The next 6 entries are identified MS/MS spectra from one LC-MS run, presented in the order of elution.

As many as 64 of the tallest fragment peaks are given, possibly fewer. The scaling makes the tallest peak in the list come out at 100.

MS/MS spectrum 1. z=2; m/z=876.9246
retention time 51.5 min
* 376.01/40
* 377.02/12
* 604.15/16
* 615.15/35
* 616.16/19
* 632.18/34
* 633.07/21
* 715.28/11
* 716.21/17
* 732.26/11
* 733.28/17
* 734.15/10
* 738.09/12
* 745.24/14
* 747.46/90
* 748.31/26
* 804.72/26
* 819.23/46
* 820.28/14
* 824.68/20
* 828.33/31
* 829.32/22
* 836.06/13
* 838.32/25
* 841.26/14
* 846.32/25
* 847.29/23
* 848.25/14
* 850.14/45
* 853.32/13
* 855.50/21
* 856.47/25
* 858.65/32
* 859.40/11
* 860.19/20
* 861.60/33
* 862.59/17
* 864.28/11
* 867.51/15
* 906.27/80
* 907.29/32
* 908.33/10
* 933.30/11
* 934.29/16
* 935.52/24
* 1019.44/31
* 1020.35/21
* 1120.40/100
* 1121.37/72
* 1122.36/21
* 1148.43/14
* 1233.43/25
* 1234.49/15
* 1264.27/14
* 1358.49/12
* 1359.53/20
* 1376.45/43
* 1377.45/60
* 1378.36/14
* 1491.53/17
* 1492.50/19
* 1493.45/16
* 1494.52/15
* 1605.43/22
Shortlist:
1. SGNPYITLSSQDIN(+0.98)NK selected as M+1 (90%)
Formula: C74H118N20O29 | Calculated mass: 1750.8374 Da | Observed mass: 1751.835 Da (M+1 peak)
Matched peaks:
* 376.01/40 = y3
* 377.02/12 = y3 isotope
* 604.15/16 = y5
* 615.15/35 = b6-NH3
* 616.16/19 = ?
* 632.18/34 = b6
* 633.07/21 = ?
* 715.28/11 = b7-H2O or y6-NH3
* 716.21/17 = b7-NH3
* 732.26/11 = y6
* 733.28/17 = b7
* 734.15/10 = b7 isotope
* 738.09/12 = ?
* 745.24/14 = ?
* 747.46/90 = y13^2
* 748.31/26 = ?
* 804.72/26 = ?
* 819.23/46 = y7
* 820.28/14 = y7 isotope
* 824.68/20 = ?
* 828.33/31 = b8-H2O
* 829.32/22 = ?
* 836.06/13 = ?
* 838.32/25 = ?
* 841.26/14 = ?
* 846.32/25 = b8
* 847.29/23 = ?
* 848.25/14 = ?
* 850.14/45 = ?
* 853.32/13 = ?
* 855.50/21 = ?
* 856.47/25 = ?
* 858.65/32 = ?
* 859.40/11 = ?
* 860.19/20 = ?
* 861.60/33 = ?
* 862.59/17 = ?
* 864.28/11 = ?
* 867.51/15 = precursor-H2O^2
* 906.27/80 = y8
* 907.29/32 = y8 isotope
* 908.33/10 = ?
* 933.30/11 = b9
* 934.29/16 = ?
* 935.52/24 = ?
* 1019.44/31 = y9
* 1020.35/21 = ?
* 1120.40/100 = y10
* 1121.37/72 = y10 isotope
* 1122.36/21 = ?
* 1148.43/14 = b11
* 1233.43/25 = y11
* 1234.49/15 = y11 isotope
* 1264.27/14 = ?
* 1358.49/12 = b13-H2O
* 1359.53/20 = b13-NH3
* 1376.45/43 = b13
* 1377.45/60 = ?
* 1378.36/14 = ?
* 1491.53/17 = b14
* 1492.50/19 = b14 isotope
* 1493.45/16 = ?
* 1494.52/15 = ?
* 1605.43/22 = ?

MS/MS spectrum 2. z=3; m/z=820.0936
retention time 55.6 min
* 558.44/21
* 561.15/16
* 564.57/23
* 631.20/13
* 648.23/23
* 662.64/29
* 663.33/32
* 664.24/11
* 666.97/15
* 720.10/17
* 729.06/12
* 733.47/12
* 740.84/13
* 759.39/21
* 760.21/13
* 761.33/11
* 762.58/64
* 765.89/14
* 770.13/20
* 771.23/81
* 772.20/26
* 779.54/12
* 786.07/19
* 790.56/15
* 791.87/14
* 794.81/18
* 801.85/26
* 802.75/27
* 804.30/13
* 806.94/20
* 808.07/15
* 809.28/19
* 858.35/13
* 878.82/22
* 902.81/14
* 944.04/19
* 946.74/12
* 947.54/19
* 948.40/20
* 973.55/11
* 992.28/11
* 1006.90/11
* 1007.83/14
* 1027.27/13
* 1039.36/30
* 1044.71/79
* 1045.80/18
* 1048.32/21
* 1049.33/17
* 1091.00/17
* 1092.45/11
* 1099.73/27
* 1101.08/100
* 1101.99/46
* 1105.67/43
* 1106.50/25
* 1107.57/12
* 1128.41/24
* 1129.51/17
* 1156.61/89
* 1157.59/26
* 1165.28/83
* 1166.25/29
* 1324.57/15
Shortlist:
1. KQISNLQQSISDAEQRGENALK selected as M+1 (85%)
Formula: C101H173N33O38 | Calculated mass: 2456.2619 Da | Observed mass: 2457.259 Da (M+1 peak)
Matched peaks:
* 558.44/21 = ?
* 561.15/16 = ?
* 564.57/23 = ?
* 631.20/13 = y6
* 648.23/23 = ?
* 662.64/29 = ?
* 663.33/32 = ?
* 664.24/11 = ?
* 666.97/15 = ?
* 720.10/17 = ?
* 729.06/12 = ?
* 733.47/12 = ?
* 740.84/13 = ?
* 759.39/21 = y14^2
* 760.21/13 = ?
* 761.33/11 = ?
* 762.58/64 = ?
* 765.89/14 = ?
* 770.13/20 = ?
* 771.23/81 = ?
* 772.20/26 = ?
* 779.54/12 = ?
* 786.07/19 = ?
* 790.56/15 = ?
* 791.87/14 = ?
* 794.81/18 = ?
* 801.85/26 = ?
* 802.75/27 = ?
* 804.30/13 = ?
* 806.94/20 = ?
* 808.07/15 = ?
* 809.28/19 = ?
* 858.35/13 = ?
* 878.82/22 = ?
* 902.81/14 = ?
* 944.04/19 = y17^2
* 946.74/12 = ?
* 947.54/19 = ?
* 948.40/20 = ?
* 973.55/11 = ?
* 992.28/11 = ?
* 1006.90/11 = ?
* 1007.83/14 = ?
* 1027.27/13 = ?
* 1039.36/30 = ?
* 1044.71/79 = y19^2 or y9
* 1045.80/18 = ?
* 1048.32/21 = ?
* 1049.33/17 = ?
* 1091.00/17 = ?
* 1092.45/11 = ?
* 1099.73/27 = b20^2
* 1101.08/100 = y20^2
* 1101.99/46 = ?
* 1105.67/43 = ?
* 1106.50/25 = ?
* 1107.57/12 = ?
* 1128.41/24 = ?
* 1129.51/17 = ?
* 1156.61/89 = ?
* 1157.59/26 = ?
* 1165.28/83 = y21^2
* 1166.25/29 = ?
* 1324.57/15 = ?

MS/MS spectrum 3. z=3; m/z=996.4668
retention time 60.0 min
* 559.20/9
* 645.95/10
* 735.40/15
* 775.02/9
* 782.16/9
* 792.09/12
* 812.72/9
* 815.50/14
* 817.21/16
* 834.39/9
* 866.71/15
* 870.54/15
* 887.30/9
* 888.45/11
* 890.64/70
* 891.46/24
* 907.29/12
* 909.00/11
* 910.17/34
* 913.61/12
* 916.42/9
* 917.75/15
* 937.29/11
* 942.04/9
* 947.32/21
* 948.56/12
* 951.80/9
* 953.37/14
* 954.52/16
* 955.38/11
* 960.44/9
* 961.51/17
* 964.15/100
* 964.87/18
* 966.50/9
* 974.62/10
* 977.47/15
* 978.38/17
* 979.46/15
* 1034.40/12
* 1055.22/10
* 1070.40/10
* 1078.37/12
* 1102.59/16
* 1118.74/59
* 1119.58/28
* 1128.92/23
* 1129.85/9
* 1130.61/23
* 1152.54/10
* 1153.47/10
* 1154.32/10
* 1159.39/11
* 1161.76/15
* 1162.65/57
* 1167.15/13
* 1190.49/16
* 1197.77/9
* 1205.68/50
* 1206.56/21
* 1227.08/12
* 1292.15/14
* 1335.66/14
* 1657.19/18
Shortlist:
1. AGMGPYSSPSEQVLLGGPNHLASEEESSR selected as M+1 (90%)
Formula: C125H196N36O47S | Calculated mass: 2985.3774 Da | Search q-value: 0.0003 | Observed mass: 2986.379 Da (M+1 peak)
Matched peaks:
* 559.20/9 = b6-H2O
* 645.95/10 = ?
* 735.40/15 = y14^2
* 775.02/9 = ?
* 782.16/9 = ?
* 792.09/12 = y15^2
* 812.72/9 = ?
* 815.50/14 = ?
* 817.21/16 = ?
* 834.39/9 = ?
* 866.71/15 = ?
* 870.54/15 = ?
* 887.30/9 = ?
* 888.45/11 = ?
* 890.64/70 = y25^3
* 891.46/24 = ?
* 907.29/12 = ?
* 909.00/11 = ?
* 910.17/34 = y26^3
* 913.61/12 = ?
* 916.42/9 = ?
* 917.75/15 = ?
* 937.29/11 = ?
* 942.04/9 = ?
* 947.32/21 = ?
* 948.56/12 = ?
* 951.80/9 = ?
* 953.37/14 = ?
* 954.52/16 = ?
* 955.38/11 = ?
* 960.44/9 = ?
* 961.51/17 = ?
* 964.15/100 = ?
* 964.87/18 = ?
* 966.50/9 = ?
* 974.62/10 = ?
* 977.47/15 = ?
* 978.38/17 = ?
* 979.46/15 = ?
* 1034.40/12 = ?
* 1055.22/10 = ?
* 1070.40/10 = y20^2
* 1078.37/12 = ?
* 1102.59/16 = ?
* 1118.74/59 = y21^2
* 1119.58/28 = ?
* 1128.92/23 = ?
* 1129.85/9 = ?
* 1130.61/23 = ?
* 1152.54/10 = ?
* 1153.47/10 = ?
* 1154.32/10 = ?
* 1159.39/11 = ?
* 1161.76/15 = ?
* 1162.65/57 = ?
* 1167.15/13 = ?
* 1190.49/16 = b24^2
* 1197.77/9 = ?
* 1205.68/50 = y23^2
* 1206.56/21 = ?
* 1227.08/12 = ?
* 1292.15/14 = ?
* 1335.66/14 = y25^2
* 1657.19/18 = ?

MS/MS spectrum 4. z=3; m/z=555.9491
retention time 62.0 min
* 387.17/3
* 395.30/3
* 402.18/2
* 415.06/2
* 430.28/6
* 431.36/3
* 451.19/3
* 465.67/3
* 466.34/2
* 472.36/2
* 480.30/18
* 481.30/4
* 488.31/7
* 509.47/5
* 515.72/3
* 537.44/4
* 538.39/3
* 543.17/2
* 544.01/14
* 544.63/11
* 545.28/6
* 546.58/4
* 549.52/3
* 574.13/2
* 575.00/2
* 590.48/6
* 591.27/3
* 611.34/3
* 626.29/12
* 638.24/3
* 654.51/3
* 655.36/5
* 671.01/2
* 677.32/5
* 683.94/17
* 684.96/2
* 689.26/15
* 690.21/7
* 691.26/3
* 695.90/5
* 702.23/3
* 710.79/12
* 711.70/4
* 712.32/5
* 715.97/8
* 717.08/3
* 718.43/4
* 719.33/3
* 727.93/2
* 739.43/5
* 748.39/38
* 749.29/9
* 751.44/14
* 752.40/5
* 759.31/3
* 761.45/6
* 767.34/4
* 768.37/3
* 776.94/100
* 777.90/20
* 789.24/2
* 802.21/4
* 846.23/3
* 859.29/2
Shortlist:
1. IGEDYISDLDQ(+0.98)LRK (95%)
Formula: C72H116N18O27 | Calculated mass: 1664.8257 Da | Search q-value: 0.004 | Observed mass: 1664.825 Da
Matched peaks:
* 387.17/3 = ?
* 395.30/3 = ?
* 402.18/2 = ?
* 415.06/2 = ?
* 430.28/6 = ?
* 431.36/3 = ?
* 451.19/3 = ?
* 465.67/3 = ?
* 466.34/2 = ?
* 472.36/2 = ?
* 480.30/18 = ?
* 481.30/4 = ?
* 488.31/7 = ?
* 509.47/5 = ?
* 515.72/3 = ?
* 537.44/4 = ?
* 538.39/3 = ?
* 543.17/2 = ?
* 544.01/14 = ?
* 544.63/11 = y9^2
* 545.28/6 = ?
* 546.58/4 = ?
* 549.52/3 = ?
* 574.13/2 = ?
* 575.00/2 = ?
* 590.48/6 = ?
* 591.27/3 = ?
* 611.34/3 = ?
* 626.29/12 = ?
* 638.24/3 = ?
* 654.51/3 = ?
* 655.36/5 = ?
* 671.01/2 = ?
* 677.32/5 = ?
* 683.94/17 = y11^2
* 684.96/2 = ?
* 689.26/15 = ?
* 690.21/7 = ?
* 691.26/3 = ?
* 695.90/5 = ?
* 702.23/3 = ?
* 710.79/12 = ?
* 711.70/4 = ?
* 712.32/5 = ?
* 715.97/8 = ?
* 717.08/3 = ?
* 718.43/4 = ?
* 719.33/3 = ?
* 727.93/2 = ?
* 739.43/5 = ?
* 748.39/38 = y12^2
* 749.29/9 = ?
* 751.44/14 = b13-H2O^2
* 752.40/5 = ?
* 759.31/3 = ?
* 761.45/6 = ?
* 767.34/4 = ?
* 768.37/3 = ?
* 776.94/100 = y13^2
* 777.90/20 = ?
* 789.24/2 = ?
* 802.21/4 = ?
* 846.23/3 = ?
* 859.29/2 = ?

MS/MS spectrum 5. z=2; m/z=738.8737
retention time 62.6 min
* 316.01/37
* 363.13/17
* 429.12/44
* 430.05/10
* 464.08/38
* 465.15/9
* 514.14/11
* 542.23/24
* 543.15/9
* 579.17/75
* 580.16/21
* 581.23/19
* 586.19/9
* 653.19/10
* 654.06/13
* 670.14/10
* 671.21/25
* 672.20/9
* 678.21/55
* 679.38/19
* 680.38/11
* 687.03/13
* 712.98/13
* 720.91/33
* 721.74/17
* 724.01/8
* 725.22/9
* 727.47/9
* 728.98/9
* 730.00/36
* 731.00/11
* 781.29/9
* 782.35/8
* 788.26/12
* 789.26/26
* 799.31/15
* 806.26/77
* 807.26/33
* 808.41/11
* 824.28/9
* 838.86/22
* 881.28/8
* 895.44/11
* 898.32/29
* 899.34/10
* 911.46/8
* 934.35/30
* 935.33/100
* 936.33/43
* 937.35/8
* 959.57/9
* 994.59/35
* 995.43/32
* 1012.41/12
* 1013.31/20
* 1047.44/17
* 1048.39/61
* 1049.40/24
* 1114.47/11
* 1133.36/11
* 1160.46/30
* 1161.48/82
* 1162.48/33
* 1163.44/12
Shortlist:
1. WELLQ(+0.98)QVN(+0.98)TSTR (95%)
Formula: C64H101N17O23 | Calculated mass: 1475.7256 Da | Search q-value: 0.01 | Observed mass: 1475.733 Da
Matched peaks:
* 316.01/37 = b2
* 363.13/17 = y3
* 429.12/44 = b3
* 430.05/10 = b3 isotope
* 464.08/38 = y4
* 465.15/9 = y4 isotope
* 514.14/11 = a4
* 542.23/24 = b4
* 543.15/9 = b4 isotope
* 579.17/75 = y5
* 580.16/21 = y5 isotope
* 581.23/19 = ?
* 586.19/9 = ?
* 653.19/10 = b5-H2O
* 654.06/13 = ?
* 670.14/10 = ?
* 671.21/25 = b5
* 672.20/9 = b5 isotope
* 678.21/55 = y6
* 679.38/19 = y6 isotope
* 680.38/11 = ?
* 687.03/13 = ?
* 712.98/13 = ?
* 720.91/33 = ?
* 721.74/17 = ?
* 724.01/8 = ?
* 725.22/9 = ?
* 727.47/9 = ?
* 728.98/9 = ?
* 730.00/36 = precursor-H2O^2
* 731.00/11 = ?
* 781.29/9 = b6-H2O
* 782.35/8 = ?
* 788.26/12 = y7-H2O
* 789.26/26 = y7-NH3
* 799.31/15 = b6
* 806.26/77 = y7
* 807.26/33 = y7 isotope
* 808.41/11 = ?
* 824.28/9 = ?
* 838.86/22 = ?
* 881.28/8 = b7-NH3
* 895.44/11 = ?
* 898.32/29 = b7
* 899.34/10 = b7 isotope
* 911.46/8 = ?
* 934.35/30 = ?
* 935.33/100 = y8
* 936.33/43 = y8 isotope
* 937.35/8 = ?
* 959.57/9 = ?
* 994.59/35 = ?
* 995.43/32 = ?
* 1012.41/12 = ?
* 1013.31/20 = b8
* 1047.44/17 = ?
* 1048.39/61 = y9
* 1049.40/24 = y9 isotope
* 1114.47/11 = b9
* 1133.36/11 = ?
* 1160.46/30 = ?
* 1161.48/82 = y10
* 1162.48/33 = y10 isotope
* 1163.44/12 = ?

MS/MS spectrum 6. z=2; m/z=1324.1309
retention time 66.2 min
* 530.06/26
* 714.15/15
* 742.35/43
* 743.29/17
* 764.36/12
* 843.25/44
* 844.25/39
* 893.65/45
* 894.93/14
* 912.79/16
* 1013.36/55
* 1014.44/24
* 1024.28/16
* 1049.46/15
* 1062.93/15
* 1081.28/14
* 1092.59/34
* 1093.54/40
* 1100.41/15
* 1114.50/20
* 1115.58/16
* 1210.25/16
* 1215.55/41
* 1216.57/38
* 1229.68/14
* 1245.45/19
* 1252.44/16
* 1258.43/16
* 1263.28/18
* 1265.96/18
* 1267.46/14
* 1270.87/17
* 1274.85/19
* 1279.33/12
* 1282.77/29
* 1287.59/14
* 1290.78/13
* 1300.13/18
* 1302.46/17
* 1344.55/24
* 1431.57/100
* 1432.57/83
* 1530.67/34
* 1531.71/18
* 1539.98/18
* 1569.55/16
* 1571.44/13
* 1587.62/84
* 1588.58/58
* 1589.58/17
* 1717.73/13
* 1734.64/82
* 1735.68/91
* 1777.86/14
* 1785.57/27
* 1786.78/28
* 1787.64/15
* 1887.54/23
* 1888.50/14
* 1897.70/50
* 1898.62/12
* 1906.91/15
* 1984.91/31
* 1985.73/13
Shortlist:
1. STEECLSYFGVSETTGLTPDQVKR (99%)
Formula: C113H179N29O42S | Calculated mass: 2646.2483 Da | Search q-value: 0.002 | Observed mass: 2646.247 Da
Matched peaks:
* 530.06/26 = y4
* 714.15/15 = ?
* 742.35/43 = y6
* 743.29/17 = y6 isotope
* 764.36/12 = ?
* 843.25/44 = y7
* 844.25/39 = ?
* 893.65/45 = ?
* 894.93/14 = ?
* 912.79/16 = ?
* 1013.36/55 = y9
* 1014.44/24 = y9 isotope
* 1024.28/16 = ?
* 1049.46/15 = y19^2
* 1062.93/15 = ?
* 1081.28/14 = ?
* 1092.59/34 = ?
* 1093.54/40 = ?
* 1100.41/15 = ?
* 1114.50/20 = y10
* 1115.58/16 = y10 isotope
* 1210.25/16 = ?
* 1215.55/41 = y11
* 1216.57/38 = y11 isotope
* 1229.68/14 = ?
* 1245.45/19 = ?
* 1252.44/16 = ?
* 1258.43/16 = ?
* 1263.28/18 = ?
* 1265.96/18 = ?
* 1267.46/14 = ?
* 1270.87/17 = ?
* 1274.85/19 = ?
* 1279.33/12 = ?
* 1282.77/29 = ?
* 1287.59/14 = ?
* 1290.78/13 = ?
* 1300.13/18 = ?
* 1302.46/17 = ?
* 1344.55/24 = y12
* 1431.57/100 = y13
* 1432.57/83 = y13 isotope
* 1530.67/34 = y14
* 1531.71/18 = y14 isotope
* 1539.98/18 = ?
* 1569.55/16 = ?
* 1571.44/13 = ?
* 1587.62/84 = y15
* 1588.58/58 = y15 isotope
* 1589.58/17 = ?
* 1717.73/13 = y16-NH3
* 1734.64/82 = y16
* 1735.68/91 = y16 isotope
* 1777.86/14 = ?
* 1785.57/27 = ?
* 1786.78/28 = ?
* 1787.64/15 = ?
* 1887.54/23 = b18-H2O
* 1888.50/14 = b18-H2O isotope
* 1897.70/50 = y17
* 1898.62/12 = y17 isotope
* 1906.91/15 = ?
* 1984.91/31 = y18
* 1985.73/13 = y18 isotope

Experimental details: Protease for the digest: trypsin. Fragmentation was carried out by CID. Expect fragment mass errors of up to 0.5 m/z.